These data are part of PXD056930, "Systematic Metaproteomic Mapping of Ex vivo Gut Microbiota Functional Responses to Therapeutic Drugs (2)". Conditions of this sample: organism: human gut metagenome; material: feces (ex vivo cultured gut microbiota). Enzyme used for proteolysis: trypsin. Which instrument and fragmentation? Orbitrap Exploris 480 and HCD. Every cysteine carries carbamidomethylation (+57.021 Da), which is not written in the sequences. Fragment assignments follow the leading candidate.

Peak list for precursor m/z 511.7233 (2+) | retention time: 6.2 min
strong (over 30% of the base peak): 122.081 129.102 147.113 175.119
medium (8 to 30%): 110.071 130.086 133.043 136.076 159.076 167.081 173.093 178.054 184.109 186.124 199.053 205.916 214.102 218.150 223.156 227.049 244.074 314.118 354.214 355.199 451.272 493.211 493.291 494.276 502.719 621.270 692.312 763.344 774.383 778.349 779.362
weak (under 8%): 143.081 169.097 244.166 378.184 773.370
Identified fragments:
  147.113 y1
  218.150 y2
  378.184 y3
  493.211 y4
  621.270 y5
  692.312 y6
  763.344 y7
  129.102 y1-H2O
  130.086 y1-NH3
  314.118 b3-NH3
  502.719 precursor-H2O(2+)
  133.043 imm C(cam)
Ranking: {"QMAAQDCAK": "99%"}
PTMs: only the fixed ones | Precursor mass error: -0.1 ppm | Backbone bonds with an ion: 7 of 8 | Observed mass: 1021.432 Da | Residues whose order the peaks leave open: Q1-M2